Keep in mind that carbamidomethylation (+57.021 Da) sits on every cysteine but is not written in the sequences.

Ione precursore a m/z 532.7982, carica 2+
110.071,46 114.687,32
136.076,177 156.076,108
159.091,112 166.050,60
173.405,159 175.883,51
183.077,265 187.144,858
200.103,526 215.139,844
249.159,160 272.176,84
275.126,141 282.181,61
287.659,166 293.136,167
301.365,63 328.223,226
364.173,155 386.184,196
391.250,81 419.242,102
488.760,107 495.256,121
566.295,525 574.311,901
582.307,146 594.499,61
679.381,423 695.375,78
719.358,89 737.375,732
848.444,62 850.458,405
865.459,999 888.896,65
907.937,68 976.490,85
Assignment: TLIYPIAHH - 99%
Modified residues: none | Monoisotopic mass: 1063.5815 Da | Precursor error: +0.4 ppm | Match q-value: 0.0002 | Precursor neutral mass: 1063.582 Da | Order not fixed by the main ion series: T1-L2, P5-I6
Peak annotations: Imm-H (110.071); Imm-Y (136.076); y1 (156.076); a2 (187.144); b2 (215.139); y2-18 (275.126); int PIA (282.181); y5^2+ (287.659); y2 (293.136); b3 (328.223); y3 (364.173); int PIAH (419.242); y5 (574.311); y6 (737.375); y7 (850.458)

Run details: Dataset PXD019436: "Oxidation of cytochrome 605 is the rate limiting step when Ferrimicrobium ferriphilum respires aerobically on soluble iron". organism=Ferrimicrobium acidiphilum DSM 19497. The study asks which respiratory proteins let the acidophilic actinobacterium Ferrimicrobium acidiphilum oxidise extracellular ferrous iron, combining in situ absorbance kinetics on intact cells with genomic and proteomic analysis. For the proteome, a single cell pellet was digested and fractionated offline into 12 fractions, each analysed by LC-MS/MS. Protein cleavage by trypsin. The measurements used Orbitrap Fusion as the mass spectrometer and HCD for fragmentation.